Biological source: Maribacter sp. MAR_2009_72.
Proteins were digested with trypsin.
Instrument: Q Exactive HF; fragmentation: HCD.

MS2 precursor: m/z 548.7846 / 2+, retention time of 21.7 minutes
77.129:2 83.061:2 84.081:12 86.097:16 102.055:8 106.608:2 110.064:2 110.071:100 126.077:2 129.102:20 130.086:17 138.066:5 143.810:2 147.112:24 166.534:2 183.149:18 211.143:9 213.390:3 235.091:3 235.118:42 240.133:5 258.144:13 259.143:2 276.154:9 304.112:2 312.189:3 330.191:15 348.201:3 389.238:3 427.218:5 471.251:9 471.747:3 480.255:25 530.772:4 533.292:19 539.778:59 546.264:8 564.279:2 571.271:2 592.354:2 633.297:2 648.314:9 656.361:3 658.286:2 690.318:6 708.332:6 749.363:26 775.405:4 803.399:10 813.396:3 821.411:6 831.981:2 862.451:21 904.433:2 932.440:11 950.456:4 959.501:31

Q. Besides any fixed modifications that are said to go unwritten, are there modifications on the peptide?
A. No.

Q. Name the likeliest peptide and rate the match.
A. HPLTDSGLEK [0.99]

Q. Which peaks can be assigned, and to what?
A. 84.081 K-NH3 immonium; 86.097 L/I immonium; 102.055 E immonium; 110.071 H immonium; 129.102 y1-H2O; 130.086 y1-NH3; 147.112 y1; 183.149 internal-PL-CO; 211.143 internal-PL; 235.118 b2; 258.144 y2-H2O; 276.154 y2; 304.112 internal-TDS; 312.189 internal-PLT; 330.191 b3-H2O; 348.201 b3; 389.238 y3; 427.218 internal-PLTD; 471.251 y9-H2O^2; 471.747 y9-NH3^2; 480.255 y9^2; 533.292 y5; 539.778 parent-H2O^2; 546.264 b5-H2O; 564.279 b5; 571.271 internal-PLTDSG; 633.297 b6-H2O; 648.314 y6; 690.318 b7-H2O; 708.332 b7; 749.363 y7; 803.399 b8-H2O; 821.411 b8; 862.451 y8; 932.440 b9-H2O; 950.456 b9; 959.501 y9

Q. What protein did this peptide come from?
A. Probable transaldolase (tal, A0A1H4TWE6, Maribacter dokdonensis), residues 199 to 208.

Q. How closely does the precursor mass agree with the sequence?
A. Calculation gives m/z 548.7853, hence an error of -1.3 ppm.

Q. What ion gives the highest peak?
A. Peak m/z 110.071 -> H immonium: the immonium ion of histidine.